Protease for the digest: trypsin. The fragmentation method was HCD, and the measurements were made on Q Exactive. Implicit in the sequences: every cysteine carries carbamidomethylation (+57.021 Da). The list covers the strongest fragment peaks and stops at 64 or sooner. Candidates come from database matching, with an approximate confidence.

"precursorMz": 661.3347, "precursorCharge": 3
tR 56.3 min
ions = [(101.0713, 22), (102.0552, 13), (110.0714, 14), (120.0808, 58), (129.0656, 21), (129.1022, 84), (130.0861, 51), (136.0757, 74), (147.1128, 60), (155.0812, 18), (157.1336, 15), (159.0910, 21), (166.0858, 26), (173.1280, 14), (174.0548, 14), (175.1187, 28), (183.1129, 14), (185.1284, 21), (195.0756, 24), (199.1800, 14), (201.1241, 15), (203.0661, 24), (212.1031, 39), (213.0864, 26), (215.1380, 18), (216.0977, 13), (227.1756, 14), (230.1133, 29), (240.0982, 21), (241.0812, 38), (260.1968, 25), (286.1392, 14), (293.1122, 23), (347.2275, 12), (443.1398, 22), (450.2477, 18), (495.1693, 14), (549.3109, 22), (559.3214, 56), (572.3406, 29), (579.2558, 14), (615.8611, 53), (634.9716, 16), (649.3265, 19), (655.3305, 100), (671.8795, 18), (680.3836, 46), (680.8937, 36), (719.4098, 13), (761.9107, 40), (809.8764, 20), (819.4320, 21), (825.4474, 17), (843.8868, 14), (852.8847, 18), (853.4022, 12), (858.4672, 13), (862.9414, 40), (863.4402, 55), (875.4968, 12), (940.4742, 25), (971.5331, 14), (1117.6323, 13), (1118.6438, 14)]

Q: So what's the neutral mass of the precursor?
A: From (m/z − 1.00728) × 3 we get 1980.982 Da.

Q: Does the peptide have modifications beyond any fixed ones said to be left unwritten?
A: No modification to report.

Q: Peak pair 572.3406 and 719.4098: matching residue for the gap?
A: Measured gap 147.0692 versus residue mass 147.0684: a match to phenylalanine (F).

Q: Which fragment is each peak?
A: 101.0713 = a1, 102.0552 = imm(E), 120.0808 = imm(F), 129.0656 = internal GA, 129.1022 = y1-H2O, 130.0861 = y1-NH3, 136.0757 = imm(Y), 147.1128 = y1, 155.0812 = internal PG, 199.1800 = internal IL-CO, 201.1241 = y4-NH3^2+, 203.0661 = internal SD, 216.0977 = internal GAS, 227.1756 = internal IL, 230.1133 = a2, 240.0982 = b2-H2O, 241.0812 = b2-NH3, 260.1968 = y2, 293.1122 = internal YE, 347.2275 = y3, 443.1398 = b4-NH3, 495.1693 = internal ESDY, 559.3214 = y10^2+, 572.3406 = y6, 615.8611 = y11^2+, 655.3305 = prec-H2O^3+, 671.8795 = y12-NH3^2+, 680.3836 = y12^2+, 719.4098 = y7, 761.9107 = y13^2+, 809.8764 = b14-NH3^2+, 819.4320 = y14^2+, 852.8847 = b15-H2O^2+, 862.9414 = y15^2+, 863.4402 = y15^2+ iso1, 875.4968 = y8, 1117.6323 = y10, 1118.6438 = y10 iso1

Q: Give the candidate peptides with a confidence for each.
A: QESDYEILERFPGASLK (prob. 99%)

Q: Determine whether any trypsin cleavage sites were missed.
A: 1 in total, after R10.

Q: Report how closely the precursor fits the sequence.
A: The expected m/z is 661.3337, making the error +1.5 ppm.

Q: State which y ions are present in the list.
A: y1, y2, y3, y6, y7, y8, y10, y11, y12, y13, y14 and y15.